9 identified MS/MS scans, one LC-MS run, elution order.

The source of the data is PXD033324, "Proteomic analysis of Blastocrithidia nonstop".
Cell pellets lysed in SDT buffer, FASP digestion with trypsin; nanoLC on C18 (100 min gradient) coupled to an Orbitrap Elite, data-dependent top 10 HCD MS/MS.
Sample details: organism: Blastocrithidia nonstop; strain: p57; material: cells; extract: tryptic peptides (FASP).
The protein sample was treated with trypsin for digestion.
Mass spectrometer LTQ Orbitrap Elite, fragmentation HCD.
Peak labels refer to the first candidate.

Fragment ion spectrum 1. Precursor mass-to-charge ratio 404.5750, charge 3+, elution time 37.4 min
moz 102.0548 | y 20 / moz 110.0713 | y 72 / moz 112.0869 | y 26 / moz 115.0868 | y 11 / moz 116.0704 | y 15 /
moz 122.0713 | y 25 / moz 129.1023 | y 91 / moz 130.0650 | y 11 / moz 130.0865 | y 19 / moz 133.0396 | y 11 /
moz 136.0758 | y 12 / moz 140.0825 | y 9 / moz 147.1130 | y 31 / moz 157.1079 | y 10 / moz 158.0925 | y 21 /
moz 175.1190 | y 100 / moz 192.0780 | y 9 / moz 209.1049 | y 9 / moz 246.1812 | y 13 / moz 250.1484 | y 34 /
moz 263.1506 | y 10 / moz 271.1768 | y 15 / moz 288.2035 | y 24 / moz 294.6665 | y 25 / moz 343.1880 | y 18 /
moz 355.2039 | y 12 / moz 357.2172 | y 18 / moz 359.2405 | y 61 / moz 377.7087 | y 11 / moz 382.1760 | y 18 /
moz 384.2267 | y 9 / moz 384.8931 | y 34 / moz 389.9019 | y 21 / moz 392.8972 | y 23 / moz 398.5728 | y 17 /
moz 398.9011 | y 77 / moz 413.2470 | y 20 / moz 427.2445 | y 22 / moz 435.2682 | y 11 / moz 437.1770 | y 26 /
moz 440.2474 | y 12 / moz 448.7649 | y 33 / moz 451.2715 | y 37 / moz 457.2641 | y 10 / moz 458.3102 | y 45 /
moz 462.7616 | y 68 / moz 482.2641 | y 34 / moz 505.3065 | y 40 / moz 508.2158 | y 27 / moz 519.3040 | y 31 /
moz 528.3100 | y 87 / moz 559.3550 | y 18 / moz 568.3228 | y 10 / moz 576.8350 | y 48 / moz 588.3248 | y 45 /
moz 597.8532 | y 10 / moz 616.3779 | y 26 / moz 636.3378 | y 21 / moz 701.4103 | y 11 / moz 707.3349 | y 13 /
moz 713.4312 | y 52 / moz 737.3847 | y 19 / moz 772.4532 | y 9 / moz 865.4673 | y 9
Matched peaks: 112.0869 imm. R-NH3, 157.1079 y1-H2O, 158.0925 y1-NH3, 175.1190 y1, 250.1484 b3++, 271.1768 y2-NH3, 288.2035 y2, 343.1880 b2, 357.2172 y7++, 359.2405 y3, 377.7087 b6++, 398.5728 precursor-H2O+++, 398.9011 precursor-NH3+++, 427.2445 b7++, 435.2682 y8++, 458.3102 y4, 462.7616 b8++, 482.2641 b3-NH3, 519.3040 b9++, 528.3100 y9++, 559.3550 y5, 616.3779 y6, 636.3378 b5-NH3, 713.4312 y7, 737.3847 b6-NH3
Candidates, best first:
* RWRPGTVALR [firm]
Share of listed intensity explained: 50%

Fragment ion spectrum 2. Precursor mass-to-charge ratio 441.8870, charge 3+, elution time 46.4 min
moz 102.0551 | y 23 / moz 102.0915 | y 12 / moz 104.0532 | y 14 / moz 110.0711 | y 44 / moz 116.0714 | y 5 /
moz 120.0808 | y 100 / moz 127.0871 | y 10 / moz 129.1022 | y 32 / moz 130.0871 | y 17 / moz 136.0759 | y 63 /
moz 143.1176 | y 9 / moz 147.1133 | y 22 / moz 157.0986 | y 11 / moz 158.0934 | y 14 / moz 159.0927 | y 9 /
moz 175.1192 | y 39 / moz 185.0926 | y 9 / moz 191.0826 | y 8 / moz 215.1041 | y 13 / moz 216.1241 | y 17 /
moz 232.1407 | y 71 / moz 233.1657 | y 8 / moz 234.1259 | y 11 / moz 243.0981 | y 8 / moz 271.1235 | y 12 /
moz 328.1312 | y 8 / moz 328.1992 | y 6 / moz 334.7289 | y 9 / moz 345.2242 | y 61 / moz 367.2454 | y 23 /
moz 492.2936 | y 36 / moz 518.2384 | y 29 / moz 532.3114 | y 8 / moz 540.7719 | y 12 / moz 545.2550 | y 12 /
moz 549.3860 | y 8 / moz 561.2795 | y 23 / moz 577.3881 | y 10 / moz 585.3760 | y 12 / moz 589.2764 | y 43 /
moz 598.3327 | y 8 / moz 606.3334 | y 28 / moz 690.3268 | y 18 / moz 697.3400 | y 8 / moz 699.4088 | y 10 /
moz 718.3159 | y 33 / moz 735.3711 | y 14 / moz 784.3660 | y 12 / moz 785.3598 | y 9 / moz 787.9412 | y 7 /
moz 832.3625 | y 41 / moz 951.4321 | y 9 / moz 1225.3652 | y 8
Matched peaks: 102.0551 imm. E, 104.0532 imm. M, 120.0808 imm. F, 158.0934 y1-NH3, 175.1192 y1, 232.1407 y2, 271.1235 b2-NH3, 328.1992 y3-NH3, 345.2242 y3, 492.2936 y4, 518.2384 b4, 561.2795 a5, 589.2764 b5, 606.3334 y5, 690.3268 a6, 718.3159 b6, 735.3711 y6, 832.3625 b7
Candidates, best first:
* MRETAENFLGR [firm]
Share of listed intensity explained: 56%

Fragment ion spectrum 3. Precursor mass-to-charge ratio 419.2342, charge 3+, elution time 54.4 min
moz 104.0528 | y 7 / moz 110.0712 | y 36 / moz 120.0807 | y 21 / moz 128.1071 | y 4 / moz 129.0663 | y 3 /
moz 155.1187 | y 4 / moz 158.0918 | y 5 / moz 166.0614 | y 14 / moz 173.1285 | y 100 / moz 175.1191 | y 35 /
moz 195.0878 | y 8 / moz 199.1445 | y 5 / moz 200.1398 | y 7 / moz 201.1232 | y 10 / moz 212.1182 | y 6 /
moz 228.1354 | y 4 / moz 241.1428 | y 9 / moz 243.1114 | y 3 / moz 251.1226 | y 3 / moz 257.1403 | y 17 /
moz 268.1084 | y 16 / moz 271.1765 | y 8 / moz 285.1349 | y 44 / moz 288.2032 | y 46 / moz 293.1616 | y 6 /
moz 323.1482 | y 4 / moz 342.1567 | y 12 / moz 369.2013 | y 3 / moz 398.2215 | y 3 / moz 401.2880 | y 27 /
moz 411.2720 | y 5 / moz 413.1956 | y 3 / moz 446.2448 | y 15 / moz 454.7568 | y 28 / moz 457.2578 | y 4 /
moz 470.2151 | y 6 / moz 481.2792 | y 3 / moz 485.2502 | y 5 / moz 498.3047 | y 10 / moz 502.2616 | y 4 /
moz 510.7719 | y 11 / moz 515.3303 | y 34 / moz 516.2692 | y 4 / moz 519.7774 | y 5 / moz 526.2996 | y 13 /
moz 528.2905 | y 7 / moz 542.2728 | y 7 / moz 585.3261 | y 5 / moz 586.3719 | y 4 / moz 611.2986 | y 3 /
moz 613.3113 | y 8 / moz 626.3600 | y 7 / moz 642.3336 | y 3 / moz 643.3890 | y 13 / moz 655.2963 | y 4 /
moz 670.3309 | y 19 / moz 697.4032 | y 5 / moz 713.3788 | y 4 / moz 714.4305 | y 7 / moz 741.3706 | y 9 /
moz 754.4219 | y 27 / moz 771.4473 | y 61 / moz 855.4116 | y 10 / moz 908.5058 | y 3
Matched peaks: 110.0712 imm. H, 120.0807 imm. F, 129.0663 GA internal, 158.0918 y1-NH3, 173.1285 a2, 175.1191 y1, 195.0878 HG internal, 200.1398 NI-CO internal, 201.1232 b2, 228.1354 NI internal, 257.1403 FH-CO internal, 271.1765 y2-NH3, 285.1349 FH internal, 288.2032 y2, 323.1482 HGAG internal, 342.1567 FHG internal, 398.2215 LFH internal, 401.2880 y3, 413.1956 FHGA internal, 446.2448 y9-NH3++, 454.7568 y9++, 457.2578 a4, 485.2502 b4, 498.3047 y4-NH3, 515.3303 y4, 519.7774 y10-NH3++, 528.2905 y10++, 542.2728 b5, 586.3719 y5, 613.3113 b6, 626.3600 y6-NH3, 642.3336 a7, 643.3890 y6, 670.3309 b7, 697.4032 y7-NH3, 714.4305 y7, 741.3706 b8, 754.4219 y8-NH3, 771.4473 y8, 855.4116 b9, 908.5058 y9
Candidates, best first:
* SLFHGAGANILR [firm]
Share of listed intensity explained: 83%

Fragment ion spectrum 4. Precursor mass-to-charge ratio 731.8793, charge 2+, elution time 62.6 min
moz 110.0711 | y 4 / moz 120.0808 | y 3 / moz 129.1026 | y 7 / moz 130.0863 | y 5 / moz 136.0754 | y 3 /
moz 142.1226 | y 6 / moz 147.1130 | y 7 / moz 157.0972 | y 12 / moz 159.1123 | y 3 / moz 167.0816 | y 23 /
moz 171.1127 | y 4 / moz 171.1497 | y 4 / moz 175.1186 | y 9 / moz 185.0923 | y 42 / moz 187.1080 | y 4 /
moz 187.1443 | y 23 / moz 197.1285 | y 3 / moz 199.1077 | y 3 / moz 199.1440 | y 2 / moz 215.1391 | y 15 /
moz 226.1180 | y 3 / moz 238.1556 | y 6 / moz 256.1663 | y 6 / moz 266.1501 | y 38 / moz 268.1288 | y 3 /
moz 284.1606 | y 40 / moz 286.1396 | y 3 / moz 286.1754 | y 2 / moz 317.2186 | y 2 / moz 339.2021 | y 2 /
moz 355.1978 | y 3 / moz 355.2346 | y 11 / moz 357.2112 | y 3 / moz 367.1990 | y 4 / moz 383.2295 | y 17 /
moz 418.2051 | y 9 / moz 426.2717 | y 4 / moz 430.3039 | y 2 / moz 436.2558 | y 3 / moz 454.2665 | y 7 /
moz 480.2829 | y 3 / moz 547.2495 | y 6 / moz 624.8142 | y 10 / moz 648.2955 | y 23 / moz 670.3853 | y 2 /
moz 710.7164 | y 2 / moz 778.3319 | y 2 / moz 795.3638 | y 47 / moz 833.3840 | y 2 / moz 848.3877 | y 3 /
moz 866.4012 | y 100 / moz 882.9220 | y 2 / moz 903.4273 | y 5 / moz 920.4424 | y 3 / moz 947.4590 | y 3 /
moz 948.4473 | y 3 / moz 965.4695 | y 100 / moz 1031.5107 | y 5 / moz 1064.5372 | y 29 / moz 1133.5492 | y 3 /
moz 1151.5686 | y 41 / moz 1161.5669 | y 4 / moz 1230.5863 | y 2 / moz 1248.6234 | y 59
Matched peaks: 120.0808 imm. F, 157.0972 PS-CO internal, 159.1123 SV-CO internal, 167.0816 PS-H2O internal, 171.1127 VA internal, 171.1497 VV-CO internal, 175.1186 y1, 185.0923 PS internal, 187.1080 SV internal, 187.1443 a2, 197.1285 b2-H2O, 199.1077 TP internal, 199.1440 VV internal, 215.1391 b2, 266.1501 PSV-H2O internal, 268.1288 TPS-H2O internal, 284.1606 PSV internal, 286.1396 TPS internal, 286.1754 SVV internal, 357.2112 SVVA internal, 383.2295 PSVV internal, 418.2051 y3, 454.2665 PSVVA internal, 480.2829 b5-H2O, 547.2495 y4, 624.8142 y11++, 648.2955 y5, 778.3319 y6-NH3, 795.3638 y6, 848.3877 y7-H2O, 866.4012 y7, 947.4590 y8-H2O, 948.4473 y8-NH3, 965.4695 y8, 1064.5372 y9, 1133.5492 y10-H2O, 1151.5686 y10, 1248.6234 y11
Candidates, best first:
* ITPSVVAFTENER [firm]
Share of listed intensity explained: 87%

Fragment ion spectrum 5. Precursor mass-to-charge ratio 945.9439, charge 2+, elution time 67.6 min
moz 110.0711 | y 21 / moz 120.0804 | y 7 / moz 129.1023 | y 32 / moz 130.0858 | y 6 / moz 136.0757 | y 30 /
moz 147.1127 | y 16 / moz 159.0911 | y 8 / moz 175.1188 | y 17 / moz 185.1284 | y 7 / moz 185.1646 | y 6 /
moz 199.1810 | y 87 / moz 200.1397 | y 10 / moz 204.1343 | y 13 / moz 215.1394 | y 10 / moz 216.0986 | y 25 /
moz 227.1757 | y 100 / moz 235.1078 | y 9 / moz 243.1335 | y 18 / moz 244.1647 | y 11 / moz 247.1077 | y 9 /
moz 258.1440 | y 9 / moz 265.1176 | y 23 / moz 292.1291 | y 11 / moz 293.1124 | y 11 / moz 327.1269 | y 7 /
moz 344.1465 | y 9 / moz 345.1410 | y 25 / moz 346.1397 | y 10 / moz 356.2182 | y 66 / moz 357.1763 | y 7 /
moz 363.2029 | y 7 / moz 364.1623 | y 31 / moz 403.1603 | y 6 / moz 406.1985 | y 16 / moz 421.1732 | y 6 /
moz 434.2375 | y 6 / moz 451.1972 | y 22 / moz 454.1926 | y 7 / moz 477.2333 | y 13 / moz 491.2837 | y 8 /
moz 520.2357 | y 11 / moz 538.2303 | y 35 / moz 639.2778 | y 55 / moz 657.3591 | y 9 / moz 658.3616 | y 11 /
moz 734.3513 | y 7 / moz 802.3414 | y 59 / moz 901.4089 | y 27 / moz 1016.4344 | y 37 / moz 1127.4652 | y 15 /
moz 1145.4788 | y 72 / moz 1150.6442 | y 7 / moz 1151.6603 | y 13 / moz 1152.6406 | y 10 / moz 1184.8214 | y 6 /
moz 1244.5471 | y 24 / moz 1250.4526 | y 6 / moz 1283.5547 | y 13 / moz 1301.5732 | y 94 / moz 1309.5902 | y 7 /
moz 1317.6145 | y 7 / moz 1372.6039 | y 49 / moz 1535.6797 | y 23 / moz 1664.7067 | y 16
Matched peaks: 129.1023 y1-H2O, 130.0858 y1-NH3, 136.0757 imm. Y, 147.1127 y1, 199.1810 a2, 204.1343 y2, 215.1394 LE-CO internal, 227.1757 b2, 235.1078 YA internal, 243.1335 LE internal, 247.1077 YT-H2O internal, 265.1176 YT internal, 292.1291 YAG internal, 293.1124 EY internal, 344.1465 VED internal, 356.2182 b3, 357.1763 AGVE internal, 364.1623 y3, 406.1985 LEY internal, 421.1732 EYAG internal, 451.1972 y4, 477.2333 LEYA internal, 538.2303 y5, 639.2778 y6, 802.3414 y7, 901.4089 y8, 1016.4344 y9, 1127.4652 y10-H2O, 1145.4788 y10, 1244.5471 y11, 1283.5547 y12-H2O, 1301.5732 y12, 1372.6039 y13, 1535.6797 y14, 1664.7067 y15
Candidates, best first:
* LLEYAGVEDVYTSSC[Carbamidomethyl]GK [firm]
Share of listed intensity explained: 78%

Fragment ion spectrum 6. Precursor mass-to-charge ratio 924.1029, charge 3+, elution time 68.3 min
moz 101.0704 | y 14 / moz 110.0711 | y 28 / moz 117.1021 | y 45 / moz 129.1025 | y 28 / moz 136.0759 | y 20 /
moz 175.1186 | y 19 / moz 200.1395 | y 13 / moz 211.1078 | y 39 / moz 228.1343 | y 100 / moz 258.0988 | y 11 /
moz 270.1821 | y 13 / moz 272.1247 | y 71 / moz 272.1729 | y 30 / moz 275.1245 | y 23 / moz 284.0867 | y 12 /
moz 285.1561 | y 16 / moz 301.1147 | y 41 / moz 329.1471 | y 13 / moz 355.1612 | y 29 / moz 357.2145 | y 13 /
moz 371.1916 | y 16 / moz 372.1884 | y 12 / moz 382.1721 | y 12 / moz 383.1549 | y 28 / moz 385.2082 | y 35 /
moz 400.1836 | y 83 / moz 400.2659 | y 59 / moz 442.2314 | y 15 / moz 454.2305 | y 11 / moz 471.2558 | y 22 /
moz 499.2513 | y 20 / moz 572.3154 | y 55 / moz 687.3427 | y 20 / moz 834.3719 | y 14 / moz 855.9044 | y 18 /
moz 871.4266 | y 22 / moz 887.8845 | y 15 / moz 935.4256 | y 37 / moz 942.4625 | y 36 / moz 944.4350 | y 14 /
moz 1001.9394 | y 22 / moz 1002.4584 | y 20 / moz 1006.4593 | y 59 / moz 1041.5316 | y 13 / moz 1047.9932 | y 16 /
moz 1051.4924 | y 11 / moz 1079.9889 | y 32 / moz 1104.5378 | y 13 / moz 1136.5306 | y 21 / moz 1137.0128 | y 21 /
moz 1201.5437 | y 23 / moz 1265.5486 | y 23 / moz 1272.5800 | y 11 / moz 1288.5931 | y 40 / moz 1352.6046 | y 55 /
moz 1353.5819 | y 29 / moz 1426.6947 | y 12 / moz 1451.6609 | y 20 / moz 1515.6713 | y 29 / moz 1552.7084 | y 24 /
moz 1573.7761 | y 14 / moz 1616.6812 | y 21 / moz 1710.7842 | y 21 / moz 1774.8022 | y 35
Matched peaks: 101.0704 imm. Q, 136.0759 imm. Y, 175.1186 y1, 200.1395 a2, 211.1078 b2-NH3, 228.1343 b2, 270.1821 VIG internal, 272.1247 GDV internal, 272.1729 y2, 285.1561 b3, 301.1147 QGD internal, 372.1884 a4, 382.1721 b4-H2O, 383.1549 b4-NH3, 385.2082 GDVI internal, 400.1836 b4, 400.2659 y3, 471.2558 a5, 499.2513 b5, 572.3154 y5, 687.3427 y6, 834.3719 y7, 871.4266 y8-CH4SO, 887.8845 y16++, 935.4256 y8, 942.4625 y9-CH4SO, 944.4350 y17++, 1001.9394 y18++, 1006.4593 y9, 1041.5316 y10-CH4SO, 1047.9932 y20-CH4SO++, 1051.4924 y19++, 1079.9889 y20++, 1104.5378 y21-CH4SO++, 1136.5306 y21++, 1265.5486 y11, 1288.5931 y12-CH4SO, 1352.6046 y12, 1451.6609 y13-CH4SO, 1515.6713 y13, 1552.7084 y14-CH4SO, 1616.6812 y14, 1710.7842 y16-CH4SO
Candidates, best first:
* VQGDVIGVDLGTTYSC[Carbamidomethyl]VATM[Oxidation]DGDKPR [firm]
Share of listed intensity explained: 75%

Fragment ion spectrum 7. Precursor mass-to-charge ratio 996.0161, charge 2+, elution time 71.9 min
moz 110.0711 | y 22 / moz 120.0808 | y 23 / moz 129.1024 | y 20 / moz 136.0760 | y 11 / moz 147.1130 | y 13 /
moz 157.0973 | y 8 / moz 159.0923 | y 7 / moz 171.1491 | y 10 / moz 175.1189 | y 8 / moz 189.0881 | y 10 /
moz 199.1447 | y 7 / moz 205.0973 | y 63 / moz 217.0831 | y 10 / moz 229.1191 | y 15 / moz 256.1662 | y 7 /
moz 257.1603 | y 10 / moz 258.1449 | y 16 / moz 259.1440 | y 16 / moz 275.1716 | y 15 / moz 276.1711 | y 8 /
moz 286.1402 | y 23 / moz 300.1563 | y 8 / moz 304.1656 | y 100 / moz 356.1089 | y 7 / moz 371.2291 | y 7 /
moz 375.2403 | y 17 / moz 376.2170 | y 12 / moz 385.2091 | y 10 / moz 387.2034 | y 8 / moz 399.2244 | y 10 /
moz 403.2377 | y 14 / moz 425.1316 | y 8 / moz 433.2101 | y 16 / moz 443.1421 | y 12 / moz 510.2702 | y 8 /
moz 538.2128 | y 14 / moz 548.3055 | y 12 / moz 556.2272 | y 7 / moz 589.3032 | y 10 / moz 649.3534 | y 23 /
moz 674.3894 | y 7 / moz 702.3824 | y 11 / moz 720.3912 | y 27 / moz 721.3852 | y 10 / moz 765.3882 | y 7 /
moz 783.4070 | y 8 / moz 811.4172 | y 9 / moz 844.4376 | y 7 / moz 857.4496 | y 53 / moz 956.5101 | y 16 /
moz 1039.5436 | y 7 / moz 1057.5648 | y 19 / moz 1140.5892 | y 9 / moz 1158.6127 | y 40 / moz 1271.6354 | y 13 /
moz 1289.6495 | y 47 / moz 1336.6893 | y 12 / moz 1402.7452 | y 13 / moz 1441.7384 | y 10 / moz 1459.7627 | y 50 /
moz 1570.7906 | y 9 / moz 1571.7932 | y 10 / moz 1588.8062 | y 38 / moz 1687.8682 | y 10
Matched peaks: 110.0711 imm. H, 120.0808 imm. F, 129.1024 y1-H2O, 147.1130 y1, 157.0973 GV internal, 171.1491 VV-CO internal, 199.1447 VV internal, 205.0973 b2, 229.1191 VE internal, 256.1662 GVV internal, 257.1603 y2-H2O, 258.1449 y2-NH3, 275.1716 y2, 276.1711 a3, 286.1402 VEG internal, 300.1563 EGL internal, 304.1656 b3, 375.2403 a4, 376.2170 y3, 385.2091 GVVE internal, 399.2244 VEGL internal, 403.2377 b4, 433.2101 MTTV internal, 548.3055 y5, 589.3032 b6, 649.3534 y6, 674.3894 a7, 702.3824 b7, 720.3912 y7, 721.3852 y14-H2O++, 844.4376 y16++, 857.4496 y8, 956.5101 y9, 1039.5436 y10-H2O, 1057.5648 y10, 1140.5892 y11-H2O, 1158.6127 y11, 1271.6354 b12, 1289.6495 y12, 1402.7452 y13, 1441.7384 y14-H2O, 1459.7627 y14, 1570.7906 y15-H2O, 1571.7932 y15-NH3, 1588.8062 y15, 1687.8682 y16
Candidates, best first:
* FGVVEGLMTTVHATTATQK [firm]
Share of listed intensity explained: 84%

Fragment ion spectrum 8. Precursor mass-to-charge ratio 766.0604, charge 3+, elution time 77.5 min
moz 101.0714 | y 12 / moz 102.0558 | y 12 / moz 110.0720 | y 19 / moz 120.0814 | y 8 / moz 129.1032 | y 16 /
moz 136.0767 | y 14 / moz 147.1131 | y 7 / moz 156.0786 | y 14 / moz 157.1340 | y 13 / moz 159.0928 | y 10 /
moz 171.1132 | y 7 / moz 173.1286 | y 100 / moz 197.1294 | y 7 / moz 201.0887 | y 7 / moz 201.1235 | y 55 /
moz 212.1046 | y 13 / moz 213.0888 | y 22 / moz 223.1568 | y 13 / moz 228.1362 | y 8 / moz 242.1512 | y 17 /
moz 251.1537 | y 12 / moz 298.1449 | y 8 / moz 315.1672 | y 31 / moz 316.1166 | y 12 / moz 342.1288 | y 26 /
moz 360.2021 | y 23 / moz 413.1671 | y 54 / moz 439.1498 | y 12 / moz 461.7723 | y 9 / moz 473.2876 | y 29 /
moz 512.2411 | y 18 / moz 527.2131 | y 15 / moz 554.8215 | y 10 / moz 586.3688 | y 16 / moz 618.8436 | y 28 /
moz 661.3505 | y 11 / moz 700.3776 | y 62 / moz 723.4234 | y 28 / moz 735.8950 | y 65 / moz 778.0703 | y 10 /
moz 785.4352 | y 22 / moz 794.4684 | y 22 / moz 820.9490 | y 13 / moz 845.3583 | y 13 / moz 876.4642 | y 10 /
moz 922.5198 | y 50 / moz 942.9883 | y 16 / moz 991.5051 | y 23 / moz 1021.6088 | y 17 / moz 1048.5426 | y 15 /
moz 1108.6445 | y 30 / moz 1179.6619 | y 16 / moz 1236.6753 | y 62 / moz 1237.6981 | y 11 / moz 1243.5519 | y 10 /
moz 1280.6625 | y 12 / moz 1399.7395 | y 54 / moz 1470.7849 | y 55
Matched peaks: 101.0714 imm. Q, 102.0558 imm. E, 110.0720 imm. H, 136.0767 imm. Y, 171.1132 AV internal, 173.1286 a2, 201.0887 EA internal, 201.1235 b2, 212.1046 NP internal, 213.0888 PD internal, 228.1362 IN internal, 242.1512 AVA internal, 298.1449 b3-NH3, 315.1672 b3, 316.1166 DEA internal, 342.1288 PDE internal, 413.1671 PDEA internal, 554.8215 y11++, 618.8436 y13++, 700.3776 y14++, 735.8950 y15++, 785.4352 y16++, 820.9490 y17++, 876.4642 y18-H2O++, 942.9883 y19++, 991.5051 y20++, 1048.5426 y21++, 1179.6619 y12, 1236.6753 y13, 1399.7395 y14, 1470.7849 y15
Candidates, best first:
* SINPDEAVAYGAAVQAHILSGGR [good]
Share of listed intensity explained: 66%

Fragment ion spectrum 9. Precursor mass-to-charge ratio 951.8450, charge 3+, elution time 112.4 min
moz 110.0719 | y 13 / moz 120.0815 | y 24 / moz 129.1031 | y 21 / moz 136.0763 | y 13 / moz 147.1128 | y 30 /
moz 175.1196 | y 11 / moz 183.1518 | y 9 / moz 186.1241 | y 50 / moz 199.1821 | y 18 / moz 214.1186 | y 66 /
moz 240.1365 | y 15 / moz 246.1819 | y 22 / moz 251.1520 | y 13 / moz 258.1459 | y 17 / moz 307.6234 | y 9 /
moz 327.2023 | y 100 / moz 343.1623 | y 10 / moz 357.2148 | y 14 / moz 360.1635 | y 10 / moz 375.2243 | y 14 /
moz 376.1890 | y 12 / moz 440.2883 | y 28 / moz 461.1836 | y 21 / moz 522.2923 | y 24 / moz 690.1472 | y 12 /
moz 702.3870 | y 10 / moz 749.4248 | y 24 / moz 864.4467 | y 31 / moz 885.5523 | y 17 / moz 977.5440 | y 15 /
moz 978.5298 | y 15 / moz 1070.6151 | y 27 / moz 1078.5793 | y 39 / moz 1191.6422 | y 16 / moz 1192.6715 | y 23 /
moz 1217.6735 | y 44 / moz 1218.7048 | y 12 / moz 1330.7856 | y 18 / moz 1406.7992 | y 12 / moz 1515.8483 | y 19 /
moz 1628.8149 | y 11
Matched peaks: 120.0815 imm. F, 129.1031 y1-H2O, 147.1128 y1, 186.1241 a2, 214.1186 b2, 246.1819 y2, 327.2023 b3, 343.1623 DLGG internal, 357.2148 y3-H2O, 375.2243 y3, 376.1890 IFD internal, 440.2883 b4, 522.2923 y4, 702.3870 b6, 749.4248 y7, 864.4467 y8, 1078.5793 y10
Candidates, best first:
* NVLIFDLGGGTFDVTLLTIDGGIFEVK [firm]
Share of listed intensity explained: 57%